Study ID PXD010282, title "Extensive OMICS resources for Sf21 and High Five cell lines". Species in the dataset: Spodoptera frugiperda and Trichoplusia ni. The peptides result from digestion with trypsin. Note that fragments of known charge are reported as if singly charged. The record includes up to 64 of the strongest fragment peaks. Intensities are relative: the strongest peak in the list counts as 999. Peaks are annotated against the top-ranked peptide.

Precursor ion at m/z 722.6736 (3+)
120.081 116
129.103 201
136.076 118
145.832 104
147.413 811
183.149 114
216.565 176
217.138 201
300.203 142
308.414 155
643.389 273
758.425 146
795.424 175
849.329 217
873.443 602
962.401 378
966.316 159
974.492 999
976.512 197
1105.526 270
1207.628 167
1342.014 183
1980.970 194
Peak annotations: 217.138: a2, 643.389: y6, 758.425: y7, 849.329: b8, 873.443: y8, 962.401: b9, 974.492: y9, 1105.526: y10
Proposed peptides:
* MLM(ox)DPMGGIVMTN(deam)DGNAILR (prob. 35%)
* M(ox)LMDPMGGIVMTN(deam)DGNAILR (prob. 30%)
* MLMDPM(ox)GGIVMTN(deam)DGNAILR (prob. 25%)
Neutral mass: 2164.999 Da